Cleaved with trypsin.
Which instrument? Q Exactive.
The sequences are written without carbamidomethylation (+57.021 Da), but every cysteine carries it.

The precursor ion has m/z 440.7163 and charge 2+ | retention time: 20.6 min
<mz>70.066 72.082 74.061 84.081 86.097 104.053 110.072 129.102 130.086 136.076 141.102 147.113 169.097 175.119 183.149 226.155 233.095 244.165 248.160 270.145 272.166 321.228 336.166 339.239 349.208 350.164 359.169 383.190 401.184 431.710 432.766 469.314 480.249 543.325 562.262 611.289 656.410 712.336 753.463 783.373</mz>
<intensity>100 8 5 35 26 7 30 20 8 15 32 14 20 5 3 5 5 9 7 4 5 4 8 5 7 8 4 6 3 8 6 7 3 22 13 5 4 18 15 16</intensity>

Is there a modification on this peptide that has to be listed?
None to report.

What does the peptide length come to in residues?
Length: 8 residues.

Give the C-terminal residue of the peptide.
Lysine, i.e. K.

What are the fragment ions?
147.113: y1 | 248.160: y2 | 349.208: y3 | 480.249: y4 | 611.289: y5 | 712.336: y6 | 783.373: y7 | 169.097: b2 | 270.145: b3 | 401.184: b4 | 129.102: y1-18 | 130.086: y1-17 | 141.102: a2 | 431.710: parent-18(2+) | 233.095: internal TM | 70.066: immonium P | 74.061: immonium T | 84.081: immonium K-17 | 104.053: immonium M

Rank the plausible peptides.
PATMMTTK
Estimated confidence: 0.99

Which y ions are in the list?
y1, y2, y3, y4, y5, y6 and y7.

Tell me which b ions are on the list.
b2, b3 and b4.

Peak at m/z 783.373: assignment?
m/z 783.373 is identified as y7, representing the last 7 residues (ATMMTTK), charge 1+.

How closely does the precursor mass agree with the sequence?
The expected m/z is 440.7170, making the error -1.5 ppm.